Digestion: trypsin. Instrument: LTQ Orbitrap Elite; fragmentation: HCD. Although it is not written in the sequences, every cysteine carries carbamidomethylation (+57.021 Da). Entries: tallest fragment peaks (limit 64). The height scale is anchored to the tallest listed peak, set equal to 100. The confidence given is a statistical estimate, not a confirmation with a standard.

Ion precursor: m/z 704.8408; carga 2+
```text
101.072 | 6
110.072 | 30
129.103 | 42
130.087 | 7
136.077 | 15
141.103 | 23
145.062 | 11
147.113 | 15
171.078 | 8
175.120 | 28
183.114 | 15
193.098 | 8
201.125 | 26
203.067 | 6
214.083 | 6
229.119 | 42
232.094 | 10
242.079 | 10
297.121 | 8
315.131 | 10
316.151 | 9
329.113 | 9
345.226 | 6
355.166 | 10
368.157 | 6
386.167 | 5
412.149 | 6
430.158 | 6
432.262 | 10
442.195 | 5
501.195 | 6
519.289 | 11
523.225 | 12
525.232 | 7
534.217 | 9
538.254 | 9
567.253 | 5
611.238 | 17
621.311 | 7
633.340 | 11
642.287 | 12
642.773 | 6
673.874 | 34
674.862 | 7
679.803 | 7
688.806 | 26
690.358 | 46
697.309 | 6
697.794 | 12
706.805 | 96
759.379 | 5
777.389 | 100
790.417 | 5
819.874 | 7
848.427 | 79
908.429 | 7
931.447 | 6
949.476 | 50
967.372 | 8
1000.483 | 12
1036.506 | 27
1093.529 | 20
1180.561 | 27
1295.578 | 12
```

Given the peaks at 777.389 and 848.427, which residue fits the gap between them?
Peak-to-peak difference 71.038; matches alanine (A), residue mass 71.037.

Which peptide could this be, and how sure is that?
LDSGSTASGNSSGLR
Estimated probability: 0.99

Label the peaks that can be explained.
y1 175.12; y3 345.23; y4 432.26; y5 519.29; y6 633.34; y7 690.36; y8 777.39; y9 848.43; y10 949.48; y11 1036.51; y12 1093.53; y13 1180.56; y14 1295.58; b2 229.12; b3 316.15; y8-H2O 759.38; b4-H2O 355.17; b5-H2O 442.20; a2 201.13; SG internal 145.06; DS internal 203.07; SGS-H2O internal 214.08; SGS internal 232.09

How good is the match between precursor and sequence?
The calculated m/z is 704.8368, so the error is +5.7 ppm.

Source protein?
Uncharacterized protein (CAALFM_C404350WA, Q59PA4), residues 143 to 157.

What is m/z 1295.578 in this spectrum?
Ion y14 is the peak at m/z 1295.578: the last 14 residues (DSGSTASGNSSGLR), charge 1+.

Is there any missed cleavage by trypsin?
None were missed.